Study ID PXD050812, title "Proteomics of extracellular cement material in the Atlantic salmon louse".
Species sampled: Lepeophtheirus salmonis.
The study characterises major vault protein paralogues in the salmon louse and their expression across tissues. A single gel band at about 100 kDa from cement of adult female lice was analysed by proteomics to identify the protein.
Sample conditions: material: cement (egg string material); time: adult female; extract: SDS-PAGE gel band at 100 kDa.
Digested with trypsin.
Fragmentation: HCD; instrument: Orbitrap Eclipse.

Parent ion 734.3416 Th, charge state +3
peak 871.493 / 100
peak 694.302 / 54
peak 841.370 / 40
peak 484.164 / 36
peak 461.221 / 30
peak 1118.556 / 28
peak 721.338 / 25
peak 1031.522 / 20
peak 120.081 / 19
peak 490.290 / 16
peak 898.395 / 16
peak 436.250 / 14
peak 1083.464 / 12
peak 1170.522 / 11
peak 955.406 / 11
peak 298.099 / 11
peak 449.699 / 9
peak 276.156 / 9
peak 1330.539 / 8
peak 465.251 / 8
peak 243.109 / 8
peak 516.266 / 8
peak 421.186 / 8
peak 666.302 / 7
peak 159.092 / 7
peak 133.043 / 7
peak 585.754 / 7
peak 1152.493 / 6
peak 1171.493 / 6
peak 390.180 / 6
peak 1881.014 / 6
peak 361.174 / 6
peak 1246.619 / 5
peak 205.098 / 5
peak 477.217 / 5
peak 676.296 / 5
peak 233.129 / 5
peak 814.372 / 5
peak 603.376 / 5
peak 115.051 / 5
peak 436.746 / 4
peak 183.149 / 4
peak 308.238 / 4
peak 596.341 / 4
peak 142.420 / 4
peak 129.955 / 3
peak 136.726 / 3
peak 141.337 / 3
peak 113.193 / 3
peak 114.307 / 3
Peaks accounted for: 276.156 -> y2, 490.290 -> y4, 603.376 -> y5, 871.493 -> y8, 436.250 -> y8++, 1031.522 -> y9, 516.266 -> y9++, 1118.556 -> y10, 1246.619 -> y11, 298.099 -> b2, 484.164 -> b4, 694.302 -> b6, 841.370 -> b7, 421.186 -> b7++, 898.395 -> b8, 449.699 -> b8++, 955.406 -> b9, 1083.464 -> b10, 585.754 -> b11++, 1330.539 -> b12, 676.296 -> b6-H2O, 1152.493 -> b11-H2O, 666.302 -> a6, 115.051 -> internal GG, 205.098 -> internal FG, 243.109 -> internal GGQ, 390.180 -> internal FGGQ, 596.341 -> internal PGNITI, 120.081 -> immonium F, 133.043 -> immonium C(cam)
Suggested sequence: HC(cam)GEPLFGGQSC(cam)PGNITIEK 99%
Chemical formula: C93H145N27O31S2 | Calculated monoisotopic mass: 2200.0041 Da | Neutral mass: 2200.003 Da